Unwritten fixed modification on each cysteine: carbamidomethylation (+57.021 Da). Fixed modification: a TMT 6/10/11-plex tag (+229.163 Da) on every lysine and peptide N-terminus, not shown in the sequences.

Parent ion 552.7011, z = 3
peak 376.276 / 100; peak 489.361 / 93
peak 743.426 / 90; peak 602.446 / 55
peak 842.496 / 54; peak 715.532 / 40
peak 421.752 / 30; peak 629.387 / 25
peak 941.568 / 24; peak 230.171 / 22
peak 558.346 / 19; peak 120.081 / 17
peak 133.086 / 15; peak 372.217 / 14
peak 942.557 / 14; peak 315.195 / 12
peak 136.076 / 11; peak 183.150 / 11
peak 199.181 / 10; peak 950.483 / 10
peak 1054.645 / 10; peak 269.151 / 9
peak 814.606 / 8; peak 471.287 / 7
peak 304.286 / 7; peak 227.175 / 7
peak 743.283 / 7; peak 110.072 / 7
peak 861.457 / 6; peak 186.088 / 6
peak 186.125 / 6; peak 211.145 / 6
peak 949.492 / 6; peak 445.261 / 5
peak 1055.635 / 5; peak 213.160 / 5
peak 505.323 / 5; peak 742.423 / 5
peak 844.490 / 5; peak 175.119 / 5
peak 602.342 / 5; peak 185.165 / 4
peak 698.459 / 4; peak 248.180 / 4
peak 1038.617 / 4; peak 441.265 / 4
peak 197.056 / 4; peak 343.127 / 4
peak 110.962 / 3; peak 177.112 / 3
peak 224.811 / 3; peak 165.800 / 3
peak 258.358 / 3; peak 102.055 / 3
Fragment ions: [(376.28, "y1 +K"), (489.36, "y2 +L"), (602.45, "y3 +L"), (715.53, "y4 +L"), (814.61, "y5 +V"), (445.26, "b2 +TN"), (558.35, "b3 +L"), (629.39, "b4 +A"), (743.43, "b5 +N"), (842.50, "b6 +V"), (941.57, "b7 +V"), (1054.65, "b8 +L"), (185.17, "internal-VL-CO"), (186.09, "internal-AN"), (199.18, "internal-LL-CO"), (213.16, "internal-VL"), (227.18, "internal-LL"), (230.17, "tag ion")]
Candidate sequences:
- TNLANVVLLLK (99%)
Formula: C71[13C]8H140N16[15N]2O19
Error: +3.8 ppm
Intensity explained: 68%
Bonds covered: 9 of 10
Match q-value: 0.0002
Source protein: RNA helicase (Dhx38, D4A321)
Residues: 890-900
Order not shown by the fragments: T1-N2

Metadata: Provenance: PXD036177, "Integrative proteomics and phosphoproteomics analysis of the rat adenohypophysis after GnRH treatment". Organism of origin: Rattus norvegicus. The sample: material: adenohypophysis; multiplexed conditions: negative control and GnRH (gonadorelin) treated. The peptides come from proteins digested with trypsin. Instrument: Q Exactive HF, HCD.